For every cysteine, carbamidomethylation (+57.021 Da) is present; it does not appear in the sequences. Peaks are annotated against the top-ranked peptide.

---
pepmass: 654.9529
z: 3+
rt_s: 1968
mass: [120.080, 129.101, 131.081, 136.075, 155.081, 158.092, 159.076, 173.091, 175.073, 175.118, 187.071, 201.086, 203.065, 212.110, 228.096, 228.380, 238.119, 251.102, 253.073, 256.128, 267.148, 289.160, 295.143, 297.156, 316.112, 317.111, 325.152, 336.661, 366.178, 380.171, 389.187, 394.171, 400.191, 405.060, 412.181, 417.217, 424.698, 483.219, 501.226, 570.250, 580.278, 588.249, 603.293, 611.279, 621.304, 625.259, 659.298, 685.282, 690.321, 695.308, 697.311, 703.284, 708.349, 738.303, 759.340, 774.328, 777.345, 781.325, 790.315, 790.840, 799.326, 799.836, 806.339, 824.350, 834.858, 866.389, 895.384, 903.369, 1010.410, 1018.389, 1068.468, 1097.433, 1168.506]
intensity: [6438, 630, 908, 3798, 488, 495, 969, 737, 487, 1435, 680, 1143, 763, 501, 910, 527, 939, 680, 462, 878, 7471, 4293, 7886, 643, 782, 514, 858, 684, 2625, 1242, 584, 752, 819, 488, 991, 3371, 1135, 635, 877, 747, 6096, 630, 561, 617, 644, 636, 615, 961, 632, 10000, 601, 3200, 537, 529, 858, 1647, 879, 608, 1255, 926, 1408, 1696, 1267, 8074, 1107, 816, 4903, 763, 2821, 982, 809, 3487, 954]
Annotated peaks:
175.12,y1
289.16,y3
417.22,y4
580.28,y5
695.31,y6
824.35,y7
895.38,y8
1010.41,y9
1097.43,y10
1168.51,y11
799.33,y16^2
834.86,y17^2
295.14,b2
366.18,b3
621.30,b6
708.35,b7
866.39,b9
1068.47,b11
158.09,y1-NH3
400.19,y4-NH3
806.34,y7-H2O
790.84,y16-NH3^2
603.29,b6-H2O
690.32,b7-H2O
777.35,b8-H2O
267.15,a2
131.08,int(GT-CO)
155.08,int(PG)
159.08,int(GT)
173.09,int(AE-CO)
187.07,int(DA)
201.09,int(AE)
203.07,int(SD)
238.12,int(PGT-H2O)
256.13,int(PGT)
316.11,int(DAE)
501.23,int(PGTSSA)
120.08,Imm-F
136.08,Imm-Y
Top hit: FFAPGTSSASDAEDYQGGR (0.99)
PTMs: none; Chemical formula: C84H119N23O32; Theoretical neutral mass: 1961.8391 Da; Precursor error: -1.2 ppm; Intensity explained: 76%; Backbone bonds with an ion: 14 of 18; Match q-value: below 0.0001; Protein match: protein disulfide-isomerase (CELE_Y49E10.4, Q9XTU8); Location: 232-250; Species: Caenorhabditis elegans; Residues whose order the peaks leave open: P4-T6

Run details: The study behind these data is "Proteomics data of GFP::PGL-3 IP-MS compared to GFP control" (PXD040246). The sample analysed here came from Caenorhabditis elegans. Embryo extracts incubated with GFP-Trap beads, washed, boiled in SDS buffer, SDS-PAGE and in-gel digestion; nanoLC (C18, 73-min gradient) on Orbitrap Exploris 480 with FAIMS Pro (CV -45/-65), DDA, label-free quantification. The sample: material: embryos; treatment: heat stress (26 °C); extract: GFP-Trap immunoprecipitation. Digestion enzyme: trypsin. The measurements used Orbitrap Exploris 480 as the mass spectrometer and HCD for fragmentation.